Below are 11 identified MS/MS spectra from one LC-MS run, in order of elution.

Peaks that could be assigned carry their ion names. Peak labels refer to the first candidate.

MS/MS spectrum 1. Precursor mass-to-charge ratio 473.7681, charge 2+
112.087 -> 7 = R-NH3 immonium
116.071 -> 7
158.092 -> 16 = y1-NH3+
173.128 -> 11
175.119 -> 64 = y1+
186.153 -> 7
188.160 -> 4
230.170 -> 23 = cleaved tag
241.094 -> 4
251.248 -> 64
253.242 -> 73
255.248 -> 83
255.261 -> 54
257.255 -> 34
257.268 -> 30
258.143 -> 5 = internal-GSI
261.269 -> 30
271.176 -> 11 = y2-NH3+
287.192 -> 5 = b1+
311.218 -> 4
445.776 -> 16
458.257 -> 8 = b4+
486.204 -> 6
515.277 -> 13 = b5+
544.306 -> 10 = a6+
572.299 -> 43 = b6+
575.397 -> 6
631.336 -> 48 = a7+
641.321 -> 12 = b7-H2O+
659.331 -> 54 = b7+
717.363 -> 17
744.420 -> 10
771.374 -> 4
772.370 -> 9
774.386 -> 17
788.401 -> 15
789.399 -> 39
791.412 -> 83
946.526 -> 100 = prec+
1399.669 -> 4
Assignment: (tmt)-GGGGGGSIR
Probability correct: 99%

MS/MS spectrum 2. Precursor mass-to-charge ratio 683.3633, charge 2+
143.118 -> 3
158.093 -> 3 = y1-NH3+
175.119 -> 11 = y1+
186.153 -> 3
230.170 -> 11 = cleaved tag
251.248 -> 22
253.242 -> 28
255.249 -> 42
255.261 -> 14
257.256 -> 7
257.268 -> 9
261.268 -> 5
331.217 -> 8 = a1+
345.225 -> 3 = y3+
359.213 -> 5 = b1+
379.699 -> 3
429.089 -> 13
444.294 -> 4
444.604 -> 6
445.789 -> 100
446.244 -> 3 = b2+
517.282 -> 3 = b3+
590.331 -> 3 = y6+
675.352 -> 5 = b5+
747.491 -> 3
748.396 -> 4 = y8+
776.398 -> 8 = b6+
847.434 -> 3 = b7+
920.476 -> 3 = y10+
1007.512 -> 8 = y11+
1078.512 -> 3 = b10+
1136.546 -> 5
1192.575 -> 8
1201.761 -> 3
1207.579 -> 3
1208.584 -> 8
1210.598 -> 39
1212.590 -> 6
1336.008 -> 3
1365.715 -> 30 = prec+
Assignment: (tmt)-ESATGTASSGIR
Probability correct: 99%

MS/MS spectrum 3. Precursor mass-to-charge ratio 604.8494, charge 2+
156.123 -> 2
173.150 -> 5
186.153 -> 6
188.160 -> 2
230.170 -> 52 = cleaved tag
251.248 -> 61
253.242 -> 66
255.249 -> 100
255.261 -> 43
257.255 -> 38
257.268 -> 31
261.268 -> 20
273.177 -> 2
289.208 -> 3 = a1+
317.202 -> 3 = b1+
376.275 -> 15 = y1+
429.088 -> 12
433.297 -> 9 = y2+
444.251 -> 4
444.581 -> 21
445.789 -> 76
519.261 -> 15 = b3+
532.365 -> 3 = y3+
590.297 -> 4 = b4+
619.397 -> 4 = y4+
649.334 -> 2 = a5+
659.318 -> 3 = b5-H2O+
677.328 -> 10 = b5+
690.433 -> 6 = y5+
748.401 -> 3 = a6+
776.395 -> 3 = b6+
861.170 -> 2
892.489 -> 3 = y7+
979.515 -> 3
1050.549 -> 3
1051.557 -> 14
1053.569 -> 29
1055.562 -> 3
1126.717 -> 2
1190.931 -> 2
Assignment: (tmt)-SSDASVGK(tmt)
Probability correct: 90%

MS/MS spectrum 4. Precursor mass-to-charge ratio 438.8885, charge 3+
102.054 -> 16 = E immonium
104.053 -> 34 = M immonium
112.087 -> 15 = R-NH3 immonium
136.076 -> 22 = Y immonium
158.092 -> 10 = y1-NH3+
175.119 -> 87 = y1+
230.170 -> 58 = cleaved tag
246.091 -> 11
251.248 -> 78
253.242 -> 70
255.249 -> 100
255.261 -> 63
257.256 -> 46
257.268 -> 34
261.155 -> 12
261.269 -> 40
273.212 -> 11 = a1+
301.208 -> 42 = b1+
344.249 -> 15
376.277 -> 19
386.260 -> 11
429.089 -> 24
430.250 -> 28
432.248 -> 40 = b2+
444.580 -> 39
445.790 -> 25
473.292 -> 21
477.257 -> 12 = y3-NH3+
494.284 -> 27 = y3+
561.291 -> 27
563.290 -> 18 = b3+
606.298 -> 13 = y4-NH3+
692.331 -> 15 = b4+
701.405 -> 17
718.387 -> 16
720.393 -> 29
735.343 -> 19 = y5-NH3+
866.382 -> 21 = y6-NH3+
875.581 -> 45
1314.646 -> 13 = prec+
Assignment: (tmt)-AMMEEYRR
Probability correct: 99%

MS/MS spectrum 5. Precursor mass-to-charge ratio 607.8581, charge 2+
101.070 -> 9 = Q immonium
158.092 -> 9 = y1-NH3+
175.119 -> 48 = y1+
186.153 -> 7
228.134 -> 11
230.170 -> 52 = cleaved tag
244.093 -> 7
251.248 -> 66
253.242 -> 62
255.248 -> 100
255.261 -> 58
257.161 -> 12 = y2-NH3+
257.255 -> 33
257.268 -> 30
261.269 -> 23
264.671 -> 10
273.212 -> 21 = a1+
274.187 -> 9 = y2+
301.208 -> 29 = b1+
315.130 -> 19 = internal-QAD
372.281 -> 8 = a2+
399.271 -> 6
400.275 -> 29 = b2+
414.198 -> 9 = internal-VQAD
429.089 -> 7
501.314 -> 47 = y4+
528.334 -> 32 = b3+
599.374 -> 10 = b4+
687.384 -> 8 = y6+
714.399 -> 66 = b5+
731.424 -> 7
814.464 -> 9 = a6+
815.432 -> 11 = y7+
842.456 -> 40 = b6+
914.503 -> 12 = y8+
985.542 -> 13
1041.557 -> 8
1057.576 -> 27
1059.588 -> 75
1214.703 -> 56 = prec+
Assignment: (tmt)-AVQADQVVR
Probability correct: 99%

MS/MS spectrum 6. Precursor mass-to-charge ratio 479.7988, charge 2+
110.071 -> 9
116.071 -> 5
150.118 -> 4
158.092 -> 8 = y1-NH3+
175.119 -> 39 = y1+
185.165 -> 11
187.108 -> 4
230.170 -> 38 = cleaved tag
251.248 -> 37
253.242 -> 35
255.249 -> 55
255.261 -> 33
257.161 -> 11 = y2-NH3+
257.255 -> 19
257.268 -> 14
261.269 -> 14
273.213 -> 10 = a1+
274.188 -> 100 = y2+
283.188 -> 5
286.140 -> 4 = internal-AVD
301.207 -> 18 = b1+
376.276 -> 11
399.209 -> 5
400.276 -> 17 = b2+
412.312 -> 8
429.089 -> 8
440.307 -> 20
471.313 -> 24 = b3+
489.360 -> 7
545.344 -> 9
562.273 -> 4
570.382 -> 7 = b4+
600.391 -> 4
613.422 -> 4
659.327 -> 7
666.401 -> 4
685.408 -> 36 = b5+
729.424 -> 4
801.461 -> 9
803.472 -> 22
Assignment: (tmt)-AVAVDVR
Probability correct: 99%

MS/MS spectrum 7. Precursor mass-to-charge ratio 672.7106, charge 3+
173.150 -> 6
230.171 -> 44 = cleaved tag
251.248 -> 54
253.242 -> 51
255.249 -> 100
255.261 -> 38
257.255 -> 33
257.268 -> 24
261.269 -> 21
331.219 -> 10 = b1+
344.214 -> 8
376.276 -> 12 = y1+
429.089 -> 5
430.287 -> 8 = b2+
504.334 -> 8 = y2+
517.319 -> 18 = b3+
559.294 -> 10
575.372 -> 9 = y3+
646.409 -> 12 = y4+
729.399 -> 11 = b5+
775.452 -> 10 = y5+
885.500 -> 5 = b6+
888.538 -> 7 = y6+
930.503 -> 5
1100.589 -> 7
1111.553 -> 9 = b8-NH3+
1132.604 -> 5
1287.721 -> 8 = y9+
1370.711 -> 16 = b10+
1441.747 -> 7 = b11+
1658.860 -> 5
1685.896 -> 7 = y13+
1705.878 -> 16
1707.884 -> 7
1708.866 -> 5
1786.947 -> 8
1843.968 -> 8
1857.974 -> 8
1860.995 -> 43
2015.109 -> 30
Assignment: (tmt)-TVSPDRNELEAAQK(tmt)
Probability correct: 99%

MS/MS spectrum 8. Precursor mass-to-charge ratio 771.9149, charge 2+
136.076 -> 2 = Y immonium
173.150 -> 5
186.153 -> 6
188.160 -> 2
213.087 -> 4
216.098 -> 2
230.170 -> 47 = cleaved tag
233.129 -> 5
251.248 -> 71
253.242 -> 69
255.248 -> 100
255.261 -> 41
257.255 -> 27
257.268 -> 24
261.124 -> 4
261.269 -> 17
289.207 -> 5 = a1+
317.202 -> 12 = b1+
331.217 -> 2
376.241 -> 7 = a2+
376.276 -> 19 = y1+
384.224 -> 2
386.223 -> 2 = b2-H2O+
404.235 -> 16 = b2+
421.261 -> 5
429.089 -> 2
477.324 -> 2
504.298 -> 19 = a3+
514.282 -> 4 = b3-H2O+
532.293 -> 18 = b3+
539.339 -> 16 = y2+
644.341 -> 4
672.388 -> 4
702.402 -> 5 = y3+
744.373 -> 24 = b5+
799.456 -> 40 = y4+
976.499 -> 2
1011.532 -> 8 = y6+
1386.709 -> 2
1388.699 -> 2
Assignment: (tmt)-SSQPDPYYK(tmt)
Probability correct: 99%

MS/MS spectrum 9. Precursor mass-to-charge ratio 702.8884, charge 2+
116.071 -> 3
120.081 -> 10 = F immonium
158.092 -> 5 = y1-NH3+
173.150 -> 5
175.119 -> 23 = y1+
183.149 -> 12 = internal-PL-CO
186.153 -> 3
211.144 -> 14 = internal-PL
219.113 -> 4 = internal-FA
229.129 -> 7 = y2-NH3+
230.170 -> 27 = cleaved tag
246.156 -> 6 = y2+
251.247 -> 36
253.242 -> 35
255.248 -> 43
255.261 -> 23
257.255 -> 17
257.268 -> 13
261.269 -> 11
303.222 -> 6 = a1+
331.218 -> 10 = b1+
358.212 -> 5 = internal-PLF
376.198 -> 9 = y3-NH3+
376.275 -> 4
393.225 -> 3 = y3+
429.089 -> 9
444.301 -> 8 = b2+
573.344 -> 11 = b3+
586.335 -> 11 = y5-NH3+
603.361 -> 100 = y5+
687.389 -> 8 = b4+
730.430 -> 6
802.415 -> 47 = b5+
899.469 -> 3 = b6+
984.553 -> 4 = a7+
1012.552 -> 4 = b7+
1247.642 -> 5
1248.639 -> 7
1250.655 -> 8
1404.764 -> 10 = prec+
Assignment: (tmt)-TLENDPLFAR
Probability correct: 99%

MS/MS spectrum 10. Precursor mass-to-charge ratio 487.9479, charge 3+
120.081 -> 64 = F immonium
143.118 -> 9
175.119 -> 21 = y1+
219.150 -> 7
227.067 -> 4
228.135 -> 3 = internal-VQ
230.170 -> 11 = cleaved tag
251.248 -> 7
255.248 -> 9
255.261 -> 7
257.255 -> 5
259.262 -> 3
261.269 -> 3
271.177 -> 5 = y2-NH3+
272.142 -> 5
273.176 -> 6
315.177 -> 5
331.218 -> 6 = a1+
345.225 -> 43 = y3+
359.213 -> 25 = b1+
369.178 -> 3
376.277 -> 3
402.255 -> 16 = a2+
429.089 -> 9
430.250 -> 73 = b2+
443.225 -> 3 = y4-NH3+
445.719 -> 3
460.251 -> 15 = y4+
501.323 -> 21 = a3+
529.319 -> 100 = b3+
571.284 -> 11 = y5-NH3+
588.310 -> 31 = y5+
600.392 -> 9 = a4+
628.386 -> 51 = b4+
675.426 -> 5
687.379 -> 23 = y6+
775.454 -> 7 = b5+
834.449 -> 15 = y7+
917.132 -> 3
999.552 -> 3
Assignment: (tmt)-EAVVFVQDGIR
Probability correct: 99%

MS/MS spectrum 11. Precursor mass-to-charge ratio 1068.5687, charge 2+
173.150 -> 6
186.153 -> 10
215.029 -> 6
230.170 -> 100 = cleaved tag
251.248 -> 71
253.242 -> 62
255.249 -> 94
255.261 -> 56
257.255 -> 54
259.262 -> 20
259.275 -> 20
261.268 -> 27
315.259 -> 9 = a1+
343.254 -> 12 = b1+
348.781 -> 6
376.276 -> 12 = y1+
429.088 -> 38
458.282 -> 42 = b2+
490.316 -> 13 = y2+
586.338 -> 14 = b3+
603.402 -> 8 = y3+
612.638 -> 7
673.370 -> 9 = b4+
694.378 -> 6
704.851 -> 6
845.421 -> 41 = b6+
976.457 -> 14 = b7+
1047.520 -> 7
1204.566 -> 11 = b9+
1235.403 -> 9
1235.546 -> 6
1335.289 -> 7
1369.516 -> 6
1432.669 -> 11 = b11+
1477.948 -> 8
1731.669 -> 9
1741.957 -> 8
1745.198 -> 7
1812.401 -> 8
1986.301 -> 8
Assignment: (tmt)-IDQSGDMVEVETLNK(tmt)
Probability correct: 99%

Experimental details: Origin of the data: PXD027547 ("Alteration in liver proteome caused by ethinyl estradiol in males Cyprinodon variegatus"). Origin (species): Cyprinodon variegatus. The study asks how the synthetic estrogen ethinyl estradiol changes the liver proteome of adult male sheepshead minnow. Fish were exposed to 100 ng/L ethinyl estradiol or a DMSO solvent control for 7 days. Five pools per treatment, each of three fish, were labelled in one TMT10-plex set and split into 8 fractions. Conditions of this sample: run type: fraction series; material: liver; sex: male; TMT mix: 5 ethinyl estradiol 100 ng/L pools and 5 solvent control (DMSO) pools; time: 7 days exposure. Peptides were generated by digestion with trypsin. Spectra from LTQ Orbitrap Elite.